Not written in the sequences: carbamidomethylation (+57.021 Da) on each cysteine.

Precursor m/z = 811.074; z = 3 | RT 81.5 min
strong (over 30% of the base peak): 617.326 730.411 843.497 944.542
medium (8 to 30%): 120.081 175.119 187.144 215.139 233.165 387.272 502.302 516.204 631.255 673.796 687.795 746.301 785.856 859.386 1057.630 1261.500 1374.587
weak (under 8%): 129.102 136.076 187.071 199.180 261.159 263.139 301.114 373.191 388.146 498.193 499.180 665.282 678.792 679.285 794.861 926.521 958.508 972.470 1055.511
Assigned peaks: y1 at 175.119, y3 at 387.272, y4 at 502.302, y5 at 617.326, y6 at 730.411, y7 at 843.497, y8 at 944.542, y9 at 1057.630, y16 2+ at 958.508, b2 at 187.071, b3 at 301.114, b4 at 388.146, b5 at 516.204, b11 at 1261.500, b11 2+ at 631.255, b12 at 1374.587, b12 2+ at 687.795, b14 2+ at 794.861, b5-H2O at 498.193, b5-NH3 at 499.180, b12-H2O 2+ at 678.792, b12-NH3 2+ at 679.285, b14-H2O 2+ at 785.856, int. IT-CO at 187.144, int. IT at 215.139, int. PM(ox)K at 373.191, int. PM(ox)KEED at 746.301
Best match: GENSQPM(ox)KEEDLITLIDDVLR
Est. probability: 0.99
Modified residues: oxidation on M7
Elemental formula: C102H171N27O39S
Theoretical neutral mass: 2430.1948 Da
Matched intensity: 82%
Backbone bonds with an ion: 13 of 20
Precursor neutral mass: 2430.200 Da
Stretches of unproven order: G1-E2, P6-D11, V19-L20

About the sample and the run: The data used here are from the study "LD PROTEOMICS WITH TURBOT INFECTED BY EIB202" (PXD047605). Organism(s): Scophthalmus maximus. The sample: material: liver lipid droplets; time: 48 hours post-injection; treatment: PBS injection (control). Proteins were digested with trypsin. The instrument was Q Exactive HF, and the fragmentation method was HCD.